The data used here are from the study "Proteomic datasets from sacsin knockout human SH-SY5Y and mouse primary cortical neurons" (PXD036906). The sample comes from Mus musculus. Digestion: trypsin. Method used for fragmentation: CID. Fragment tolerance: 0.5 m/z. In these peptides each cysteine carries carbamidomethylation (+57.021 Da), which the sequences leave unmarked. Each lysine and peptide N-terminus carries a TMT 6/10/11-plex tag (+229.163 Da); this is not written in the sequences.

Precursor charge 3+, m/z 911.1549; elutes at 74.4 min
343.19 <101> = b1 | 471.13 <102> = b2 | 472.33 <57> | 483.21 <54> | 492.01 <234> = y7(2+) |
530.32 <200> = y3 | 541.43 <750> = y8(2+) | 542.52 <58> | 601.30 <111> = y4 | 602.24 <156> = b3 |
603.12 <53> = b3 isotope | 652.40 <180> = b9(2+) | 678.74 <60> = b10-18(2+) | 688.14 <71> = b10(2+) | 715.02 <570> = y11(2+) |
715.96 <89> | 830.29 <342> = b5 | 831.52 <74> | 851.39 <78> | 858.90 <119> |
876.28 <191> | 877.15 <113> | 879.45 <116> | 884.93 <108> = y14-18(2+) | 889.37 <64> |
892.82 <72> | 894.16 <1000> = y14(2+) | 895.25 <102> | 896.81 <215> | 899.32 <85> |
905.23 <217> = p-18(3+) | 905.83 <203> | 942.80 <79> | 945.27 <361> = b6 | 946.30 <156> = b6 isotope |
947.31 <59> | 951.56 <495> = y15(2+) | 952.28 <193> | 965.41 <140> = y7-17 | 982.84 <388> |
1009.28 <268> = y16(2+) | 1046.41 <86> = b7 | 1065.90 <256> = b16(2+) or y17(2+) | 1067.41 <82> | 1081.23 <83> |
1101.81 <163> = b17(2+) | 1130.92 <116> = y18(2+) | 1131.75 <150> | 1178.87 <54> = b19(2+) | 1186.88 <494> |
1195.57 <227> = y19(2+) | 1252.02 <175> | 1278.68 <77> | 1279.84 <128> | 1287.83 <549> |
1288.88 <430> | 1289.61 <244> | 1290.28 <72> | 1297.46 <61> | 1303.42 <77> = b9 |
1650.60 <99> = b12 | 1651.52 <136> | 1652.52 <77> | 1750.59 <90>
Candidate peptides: {"IQMLDDTQEAFEVPQRAPGK": 0.99}
Modifications: only the fixed ones
Molecular formula: C114[13C]8H197N29[15N]2O37S
Error: +0.4 ppm
Intensity explained: 56%
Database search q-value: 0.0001
Source protein: FERM, ARHGEF and pleckstrin domain-containing protein 1 (Farp1, F8VPU2)
Protein positions: 44-63